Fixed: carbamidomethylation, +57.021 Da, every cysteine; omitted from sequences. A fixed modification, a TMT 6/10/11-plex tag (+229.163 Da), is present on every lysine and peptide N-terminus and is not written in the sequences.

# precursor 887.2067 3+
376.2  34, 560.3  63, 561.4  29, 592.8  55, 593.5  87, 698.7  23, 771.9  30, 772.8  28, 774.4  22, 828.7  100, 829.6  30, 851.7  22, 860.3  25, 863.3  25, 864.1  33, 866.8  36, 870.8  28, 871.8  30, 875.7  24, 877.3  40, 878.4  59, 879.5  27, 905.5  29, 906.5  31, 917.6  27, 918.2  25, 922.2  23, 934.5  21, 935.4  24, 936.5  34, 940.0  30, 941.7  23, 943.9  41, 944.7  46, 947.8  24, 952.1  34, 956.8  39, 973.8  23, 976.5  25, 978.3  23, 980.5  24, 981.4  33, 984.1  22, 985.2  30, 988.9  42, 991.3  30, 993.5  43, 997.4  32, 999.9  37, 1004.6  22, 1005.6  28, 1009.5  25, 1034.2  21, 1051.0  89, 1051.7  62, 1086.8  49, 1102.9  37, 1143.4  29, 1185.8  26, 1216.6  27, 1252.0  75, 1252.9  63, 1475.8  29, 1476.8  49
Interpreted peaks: 376.2 (y1), 560.3 (y3), 561.4 (y3 iso1), 592.8 (b7 2+), 698.7 (b10 2+), 771.9 (b11 2+), 774.4 (y5), 828.7 (b12 2+), 878.4 (b13 2+), 905.5 (y6), 943.9 (b14 2+), 973.8 (y14 2+), 984.1 (b15-H2O 2+), 993.5 (b15 2+), 1004.6 (y7), 1051.0 (b16 2+), 1475.8 (y12)
Match: NLGSLLKPGGFLVMVDALK, 0.99
Modified residues: only the fixed ones; Elemental formula: C115[13C]12H214N25[15N]3O30S; Calculated mass: 2658.6115 Da; Error: -5.0 ppm; Share of listed intensity explained: 31%; Backbone bonds with an ion: 10 of 18; Protein match: Nicotinamide N-methyltransferase (Nnmt, A0ABK0M0V0); Organism: Rattus norvegicus; Precursor neutral mass: 2658.598 Da

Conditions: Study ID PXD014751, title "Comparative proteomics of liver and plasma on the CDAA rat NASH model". Species sampled: Rattus norvegicus. The sample: strain: Han Wistar (RjHan:WI); time: 12 weeks on diet; diet: CDAA and CSAA animals mixed in one TMT plex. For digestion, trypsin was used. Peptides were fragmented with CID and the spectra were recorded on Orbitrap Fusion Lumos. The fragment scans are low resolution (about ±0.5 m/z).